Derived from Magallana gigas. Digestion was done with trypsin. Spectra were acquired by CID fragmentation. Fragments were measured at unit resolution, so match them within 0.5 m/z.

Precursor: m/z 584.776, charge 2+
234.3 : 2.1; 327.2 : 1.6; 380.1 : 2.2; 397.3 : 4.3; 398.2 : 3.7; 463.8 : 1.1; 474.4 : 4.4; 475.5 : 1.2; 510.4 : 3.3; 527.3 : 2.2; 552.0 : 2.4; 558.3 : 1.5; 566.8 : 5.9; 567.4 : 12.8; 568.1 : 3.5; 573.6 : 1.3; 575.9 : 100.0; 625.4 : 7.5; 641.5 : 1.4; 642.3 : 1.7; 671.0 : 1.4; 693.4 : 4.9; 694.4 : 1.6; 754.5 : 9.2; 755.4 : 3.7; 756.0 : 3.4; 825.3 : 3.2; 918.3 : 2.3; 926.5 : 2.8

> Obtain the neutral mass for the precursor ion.
Taking the proton mass 1.00728 off the m/z and then multiplying by 2 gives 1167.537 Da.

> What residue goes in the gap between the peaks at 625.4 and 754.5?
The gap is 129.1, which matches glutamate (E), residue mass 129.0.

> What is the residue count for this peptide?
The peptide has 10 residues.

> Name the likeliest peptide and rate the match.
QNTAEDLYSK
Estimated confidence: very high

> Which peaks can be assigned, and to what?
y2 = 234.3, b3-NH3 = 327.2, y3-NH3 = 380.1, y4 = 510.4, b5-NH3 = 527.3, p-H2O++ = 575.9, y5 = 625.4, y6 = 754.5, y7 = 825.3, b8-NH3 = 918.3, y8 = 926.5

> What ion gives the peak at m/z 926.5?
m/z 926.5: y8, the last 8 residues (TAEDLYSK), charge 1+.

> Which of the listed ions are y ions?
y2, y4, y5, y6, y7 and y8.

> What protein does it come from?
Rab GDP dissociation inhibitor (CGI_10028701, K1S151), residues 164 to 173 (other genes whose proteins hold it: 1).